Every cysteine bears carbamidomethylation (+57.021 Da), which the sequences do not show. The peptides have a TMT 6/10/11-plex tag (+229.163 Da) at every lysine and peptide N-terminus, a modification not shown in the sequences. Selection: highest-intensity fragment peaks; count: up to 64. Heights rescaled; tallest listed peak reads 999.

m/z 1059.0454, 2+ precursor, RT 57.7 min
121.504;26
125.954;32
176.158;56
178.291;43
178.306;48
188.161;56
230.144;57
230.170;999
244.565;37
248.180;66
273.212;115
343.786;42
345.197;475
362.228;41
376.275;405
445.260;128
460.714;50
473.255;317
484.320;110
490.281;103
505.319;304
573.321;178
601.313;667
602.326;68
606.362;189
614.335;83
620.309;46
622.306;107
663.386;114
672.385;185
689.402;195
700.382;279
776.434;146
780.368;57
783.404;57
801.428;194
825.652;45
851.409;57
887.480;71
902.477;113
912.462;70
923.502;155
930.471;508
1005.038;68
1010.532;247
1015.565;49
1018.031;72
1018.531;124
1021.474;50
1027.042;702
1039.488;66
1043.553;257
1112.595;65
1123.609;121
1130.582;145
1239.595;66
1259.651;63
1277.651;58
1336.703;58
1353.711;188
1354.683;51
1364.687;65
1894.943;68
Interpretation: DQQVTELSFSM[Oxidation]TEK
Estimated confidence: medium, 75%
Alternatives: DQQVTEISFSM[Oxidation]TEK, very low, 25%
The sequence fits with Ile and with Leu.
Ions assigned for the leading candidate:
whole tag	230.17
b1	345.20
y1	376.28
a2	445.26
b2	473.26
y2	505.32
a3	573.32
b3	601.31
y3	606.36
a4	672.39
y4-CH4SO	689.40
b4	700.38
y5-CH4SO	776.43
b5	801.43
a6	902.48
b6-H2O	912.46
y6-CH4SO	923.50
b6	930.47
y7-CH4SO	1010.53
a7	1015.57
prec-CH4SO++	1027.04
b7	1043.55
b8	1130.58
b9-H2O	1259.65
b9	1277.65
y10-CH4SO	1353.71
b10	1364.69

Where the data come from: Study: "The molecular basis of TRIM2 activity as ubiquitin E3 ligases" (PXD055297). Organisms in this study: Homo sapiens and Mus musculus. Sample conditions: method: TMT isobaric labelling, high pH reversed-phase fractionation, nanoLC-MS/MS DDA; fraction: fraction 10. Proteins were cut into peptides with trypsin. The fragmentation method was HCD.